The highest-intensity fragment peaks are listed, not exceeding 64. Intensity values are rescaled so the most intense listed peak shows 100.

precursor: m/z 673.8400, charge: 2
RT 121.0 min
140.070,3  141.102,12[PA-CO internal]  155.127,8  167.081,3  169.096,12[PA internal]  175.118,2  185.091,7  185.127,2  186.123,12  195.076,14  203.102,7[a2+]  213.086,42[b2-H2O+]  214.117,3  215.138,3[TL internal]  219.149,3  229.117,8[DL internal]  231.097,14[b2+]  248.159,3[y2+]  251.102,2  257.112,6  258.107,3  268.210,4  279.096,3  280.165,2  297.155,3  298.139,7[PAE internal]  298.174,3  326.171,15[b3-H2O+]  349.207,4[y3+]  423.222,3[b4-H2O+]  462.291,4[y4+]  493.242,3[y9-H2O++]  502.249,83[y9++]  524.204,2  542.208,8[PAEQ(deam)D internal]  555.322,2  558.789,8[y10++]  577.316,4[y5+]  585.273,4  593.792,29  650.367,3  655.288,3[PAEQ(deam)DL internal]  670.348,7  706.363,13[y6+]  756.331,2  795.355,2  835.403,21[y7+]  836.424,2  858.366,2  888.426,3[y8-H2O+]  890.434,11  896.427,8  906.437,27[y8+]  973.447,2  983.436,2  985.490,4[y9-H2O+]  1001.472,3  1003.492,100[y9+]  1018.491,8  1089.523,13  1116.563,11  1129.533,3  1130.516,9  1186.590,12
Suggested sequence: ETLPAEQ(deam)DLTTK - 99%
Mass error: +3.1 ppm | Share of listed intensity explained: 65%

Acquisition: Taxon: Homo sapiens. Conditions of this sample: strain: U2OS; material: whole cell lysate; method: SILAC (light vs heavy arginine), Q Exactive Top10 DDA. Digestion: trypsin. Fragmented by HCD.